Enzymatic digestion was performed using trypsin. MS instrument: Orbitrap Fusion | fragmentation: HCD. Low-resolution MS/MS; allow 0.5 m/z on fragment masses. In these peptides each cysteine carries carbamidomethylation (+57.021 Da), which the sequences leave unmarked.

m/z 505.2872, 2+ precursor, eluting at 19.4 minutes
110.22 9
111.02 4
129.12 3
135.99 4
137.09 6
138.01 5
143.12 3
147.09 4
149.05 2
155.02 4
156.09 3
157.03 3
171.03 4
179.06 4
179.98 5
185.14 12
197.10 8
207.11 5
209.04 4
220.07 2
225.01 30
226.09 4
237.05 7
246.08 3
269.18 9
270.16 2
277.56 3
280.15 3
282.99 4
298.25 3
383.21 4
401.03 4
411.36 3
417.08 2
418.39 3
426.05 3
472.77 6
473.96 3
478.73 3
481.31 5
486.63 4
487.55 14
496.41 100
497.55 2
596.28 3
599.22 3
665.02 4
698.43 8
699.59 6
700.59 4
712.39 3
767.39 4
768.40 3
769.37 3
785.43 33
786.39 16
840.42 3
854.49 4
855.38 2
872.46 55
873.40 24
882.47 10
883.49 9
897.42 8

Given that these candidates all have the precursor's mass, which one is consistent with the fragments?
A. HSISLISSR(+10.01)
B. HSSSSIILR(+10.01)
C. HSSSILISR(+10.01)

Answer: B, HSSSSIILR(+10.01).

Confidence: 0.99
Fragment matches: 185.14 is y1; 298.25 is y2; 411.36 is y3; 698.43 is y6; 785.43 is y7; 872.46 is y8; 225.01 is b2; 599.22 is b6; 712.39 is b7; 280.15 is y2-H2O; 767.39 is y7-H2O; 854.49 is y8-H2O; 207.11 is b2-H2O; 197.10 is a2; 496.41 is precursor-H2O(2+); 786.39 is y7 M+1; 873.40 is y8 M+1